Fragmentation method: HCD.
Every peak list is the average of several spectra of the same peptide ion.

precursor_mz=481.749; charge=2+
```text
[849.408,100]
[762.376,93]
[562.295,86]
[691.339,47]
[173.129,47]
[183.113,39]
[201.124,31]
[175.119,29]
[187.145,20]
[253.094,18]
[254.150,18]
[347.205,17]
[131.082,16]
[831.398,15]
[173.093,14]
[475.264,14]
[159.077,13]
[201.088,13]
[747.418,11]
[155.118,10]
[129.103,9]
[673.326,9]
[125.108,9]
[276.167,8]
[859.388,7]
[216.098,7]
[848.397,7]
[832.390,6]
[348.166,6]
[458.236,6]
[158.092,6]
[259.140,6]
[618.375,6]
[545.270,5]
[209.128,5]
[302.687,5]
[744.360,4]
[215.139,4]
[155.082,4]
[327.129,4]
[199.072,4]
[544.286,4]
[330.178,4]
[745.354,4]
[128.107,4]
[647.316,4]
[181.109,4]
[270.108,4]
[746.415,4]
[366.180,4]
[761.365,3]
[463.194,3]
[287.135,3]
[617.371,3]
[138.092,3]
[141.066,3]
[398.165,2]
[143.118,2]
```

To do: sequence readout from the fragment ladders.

The precursor sits at m/z 481.749 with charge 2+, so the neutral mass is 961.483 Da.

y ions: C-terminus first, starting mass water plus a proton (19.018):
y1 175.119: +156.101 = R
y2 276.167: +101.048 = T
y3 347.205: +71.038 = A
y4 475.264: +128.059 = Q
y5 562.295: +87.031 = S
y6 691.339: +129.044 = E
y7 762.376: +71.037 = A
y8 849.408: +87.032 = S
From: last y ion; to: whole peptide (MH+); difference: 113.08 = L/I

Match = LSAESQATR, mass (calc.) = 961.483 Da. These steps cannot tell L from I.

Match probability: 99%
Identified fragments: 131.082 int SA-CO; 141.066 int SA-H2O; 155.082 int AT-H2O; 158.092 y1-NH3; 159.077 int SA; 173.093 int AT; 173.129 a2; 175.119 y1; 183.113 b2-H2O; 201.088 int AE; 201.124 b2; 216.098 int SQ; 254.150 b3-H2O; 259.140 y2-NH3; 276.167 y2; 287.135 int SQA; 330.178 y3-NH3; 347.205 y3; 458.236 y4-NH3; 475.264 y4; 544.286 y5-H2O; 545.270 y5-NH3; 562.295 y5; 673.326 y6-H2O; 691.339 y6; 744.360 y7-H2O; 745.354 y7-NH3; 762.376 y7; 831.398 y8-H2O; 832.390 y8-H2O 13C; 849.408 y8